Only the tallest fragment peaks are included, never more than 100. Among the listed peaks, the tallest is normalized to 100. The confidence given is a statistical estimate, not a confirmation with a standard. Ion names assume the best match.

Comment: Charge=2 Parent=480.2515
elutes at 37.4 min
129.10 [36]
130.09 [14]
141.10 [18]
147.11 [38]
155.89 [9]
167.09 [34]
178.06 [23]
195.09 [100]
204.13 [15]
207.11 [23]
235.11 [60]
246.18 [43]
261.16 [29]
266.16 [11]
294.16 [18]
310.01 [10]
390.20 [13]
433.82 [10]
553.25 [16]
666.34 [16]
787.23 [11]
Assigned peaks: 147.11 = y1 +K | 204.13 = y2 +G | 390.20 = y3 +E(cam) | 553.25 = y4 +Y | 666.34 = y5 +I | 195.09 = b2 +GH | 294.16 = b3 +V | 129.10 = y1-H2O | 130.09 = y1-NH3 | 167.09 = a2 | 266.16 = a3
Best candidate: GHVIYE(cam)GK
Reliability: moderate, 75%
Observed mass: 958.488 Da

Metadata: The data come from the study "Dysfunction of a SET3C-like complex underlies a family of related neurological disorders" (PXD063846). The sample comes from Mus musculus. Experimental condition: strain: Flp-In T-REx 293; material: cells; genotype: TBLR1 knockout; treatment: bait: wild-type TBLR1-mCherry. The digestion used trypsin. Fragmented using HCD.